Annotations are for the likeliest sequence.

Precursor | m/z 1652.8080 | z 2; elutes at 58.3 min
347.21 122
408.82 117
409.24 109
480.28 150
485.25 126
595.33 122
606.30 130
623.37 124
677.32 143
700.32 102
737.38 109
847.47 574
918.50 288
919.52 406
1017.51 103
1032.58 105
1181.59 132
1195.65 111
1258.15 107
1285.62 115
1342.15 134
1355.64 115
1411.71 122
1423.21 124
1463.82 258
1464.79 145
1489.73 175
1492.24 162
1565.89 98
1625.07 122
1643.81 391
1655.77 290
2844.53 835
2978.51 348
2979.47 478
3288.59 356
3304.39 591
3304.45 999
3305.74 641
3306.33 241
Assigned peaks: y(3) +YVK at 409.24; y(4) +A at 480.28; y(8) at 847.47; y(9) +A at 918.50; y(14) at 1463.82; y(29) at 2978.51; y(29)++ at 1489.73; y(19)-H2O++ at 1017.51; b(5)-H2O at 606.30; b(6)-H2O at 677.32; parent-H2O++ at 1643.81
Peptide: YYPSLADAVDGTNEIMTPATYIAPNGVAYVK
Conf.: uncertain
Neutral mass: 3303.601 Da

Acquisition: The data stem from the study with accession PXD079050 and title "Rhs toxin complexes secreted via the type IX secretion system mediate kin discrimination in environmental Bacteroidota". Sample source (organism): Chryseobacterium nematophagum. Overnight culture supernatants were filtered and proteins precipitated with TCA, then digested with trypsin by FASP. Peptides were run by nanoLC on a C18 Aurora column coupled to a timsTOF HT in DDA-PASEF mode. Experimental condition: material: culture supernatant (secreted proteins); genotype: wild type; time: overnight culture; extract: TCA precipitation. Protease used: trypsin. The mass spectrometer used for acquisition was timsTOF HT.